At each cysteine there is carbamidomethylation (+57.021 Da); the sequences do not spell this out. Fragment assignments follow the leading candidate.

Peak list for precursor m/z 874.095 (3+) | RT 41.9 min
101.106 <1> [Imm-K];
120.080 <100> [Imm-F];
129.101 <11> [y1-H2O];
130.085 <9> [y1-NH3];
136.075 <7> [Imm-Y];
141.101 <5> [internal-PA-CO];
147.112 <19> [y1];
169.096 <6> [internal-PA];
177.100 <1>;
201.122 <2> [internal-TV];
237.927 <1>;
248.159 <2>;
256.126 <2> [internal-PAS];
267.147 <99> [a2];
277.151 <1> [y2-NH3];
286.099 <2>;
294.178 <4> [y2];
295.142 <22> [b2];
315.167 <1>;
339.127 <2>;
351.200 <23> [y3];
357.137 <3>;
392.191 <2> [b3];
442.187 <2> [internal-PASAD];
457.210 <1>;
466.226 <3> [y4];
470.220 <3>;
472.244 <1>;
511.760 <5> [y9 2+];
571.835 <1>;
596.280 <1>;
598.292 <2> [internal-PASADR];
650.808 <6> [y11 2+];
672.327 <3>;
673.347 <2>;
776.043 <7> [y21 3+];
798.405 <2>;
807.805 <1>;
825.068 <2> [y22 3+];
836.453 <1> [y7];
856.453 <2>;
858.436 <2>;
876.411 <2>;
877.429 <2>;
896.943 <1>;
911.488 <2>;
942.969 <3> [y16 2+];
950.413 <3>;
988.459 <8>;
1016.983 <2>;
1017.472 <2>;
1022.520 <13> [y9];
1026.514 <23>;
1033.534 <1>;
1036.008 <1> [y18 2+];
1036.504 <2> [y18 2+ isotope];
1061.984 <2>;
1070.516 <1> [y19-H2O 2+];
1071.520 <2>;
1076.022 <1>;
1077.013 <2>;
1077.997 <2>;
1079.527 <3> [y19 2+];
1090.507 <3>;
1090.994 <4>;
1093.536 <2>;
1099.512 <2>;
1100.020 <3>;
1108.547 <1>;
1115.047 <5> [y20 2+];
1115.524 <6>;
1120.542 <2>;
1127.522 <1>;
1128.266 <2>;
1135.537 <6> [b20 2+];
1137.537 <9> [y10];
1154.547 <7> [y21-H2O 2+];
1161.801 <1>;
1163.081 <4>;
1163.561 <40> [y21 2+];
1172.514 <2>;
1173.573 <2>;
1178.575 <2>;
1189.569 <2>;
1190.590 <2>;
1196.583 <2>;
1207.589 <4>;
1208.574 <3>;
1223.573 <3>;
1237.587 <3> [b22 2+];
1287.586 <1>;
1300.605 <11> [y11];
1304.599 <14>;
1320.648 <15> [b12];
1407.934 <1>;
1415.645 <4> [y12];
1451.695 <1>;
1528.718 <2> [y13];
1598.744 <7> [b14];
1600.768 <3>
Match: FFPASADRTVIDYN[Deamidated]GERTLDGFK
Certainty: 99%
PTMs: deamidation on N14; Elemental formula: C118H174N30O38; Theoretical neutral mass: 2619.2605 Da; Intensity explained: 75%; Cleavages seen: 16 of 22; From protein: Protein disulfide-isomerase (P4HB, P07237); Protein's organism: Homo sapiens; Precursor neutral mass: 2619.263 Da

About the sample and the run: The sample comes from Homo sapiens. Proteins were digested with trypsin. Ions fragmented via HCD.